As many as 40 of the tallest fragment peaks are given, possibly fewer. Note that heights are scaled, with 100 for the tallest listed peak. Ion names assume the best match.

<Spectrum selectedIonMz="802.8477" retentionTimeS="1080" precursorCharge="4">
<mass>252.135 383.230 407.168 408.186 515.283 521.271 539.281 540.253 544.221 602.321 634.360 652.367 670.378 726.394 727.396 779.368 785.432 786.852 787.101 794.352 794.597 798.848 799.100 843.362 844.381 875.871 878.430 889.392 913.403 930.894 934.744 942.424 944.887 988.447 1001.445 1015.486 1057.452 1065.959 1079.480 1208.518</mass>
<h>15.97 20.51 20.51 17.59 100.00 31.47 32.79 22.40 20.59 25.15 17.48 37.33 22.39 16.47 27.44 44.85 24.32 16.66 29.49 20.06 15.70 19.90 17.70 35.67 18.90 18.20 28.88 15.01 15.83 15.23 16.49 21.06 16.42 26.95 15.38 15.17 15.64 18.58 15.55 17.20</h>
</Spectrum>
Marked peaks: 843.36 -> y6+; 942.42 -> y7+ +V; 1079.48 -> y8+ +H; 540.25 -> y8++; 1208.52 -> y9+ +E; 794.35 -> y12++ +EHI; 875.87 -> y13++ +Y; 1001.45 -> y15++ +HN; 1065.96 -> y16++ +E; 934.74 -> y21+++; 407.17 -> b3+ +(+26)-ENH; 544.22 -> b4+ +H; 878.43 -> y7-CH4SO+; 1015.49 -> y8-CH4SO+; 1057.45 -> y16-NH3++
Leading candidate: (+26)-ENHHSFYHEHNYEHIEHVEM(ox)YTQR (prob. 0.35); else anything else (prob. 0.65)
Observed mass: 3207.362 Da

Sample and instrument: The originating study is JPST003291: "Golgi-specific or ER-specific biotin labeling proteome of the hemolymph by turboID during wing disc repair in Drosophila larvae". The biological source of the sample is Drosophila melanogaster. Conditions of this sample: material: larval hemolymph; genotype: fat body Mgat2-V5-TurboID (Golgi-targeted); treatment: wing disc ablation. Digested with trypsin. Setup: Q Exactive, HCD.